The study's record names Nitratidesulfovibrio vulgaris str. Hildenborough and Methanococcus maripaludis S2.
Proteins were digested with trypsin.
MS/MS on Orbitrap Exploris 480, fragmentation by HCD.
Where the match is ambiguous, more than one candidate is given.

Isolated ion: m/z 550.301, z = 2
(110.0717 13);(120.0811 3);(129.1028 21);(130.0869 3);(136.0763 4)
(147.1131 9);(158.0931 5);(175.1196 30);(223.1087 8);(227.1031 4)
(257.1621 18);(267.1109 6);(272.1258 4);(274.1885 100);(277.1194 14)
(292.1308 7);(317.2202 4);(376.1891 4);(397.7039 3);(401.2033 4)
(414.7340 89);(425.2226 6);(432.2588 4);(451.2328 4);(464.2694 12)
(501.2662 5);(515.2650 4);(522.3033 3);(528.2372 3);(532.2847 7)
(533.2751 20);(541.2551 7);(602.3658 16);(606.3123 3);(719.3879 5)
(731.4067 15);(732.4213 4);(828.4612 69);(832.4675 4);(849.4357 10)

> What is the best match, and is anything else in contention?
1) GDVPEGLKER (prob. 0.90)

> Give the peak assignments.
- y1, 175.1196
- y3, 432.2588
- y5, 602.3658
- y6, 731.4067
- y7, 828.4612
- y7(2+), 414.7340
- y8(2+), 464.2694
- b3, 272.1258
- y1-17, 158.0931
- int. PE, 227.1031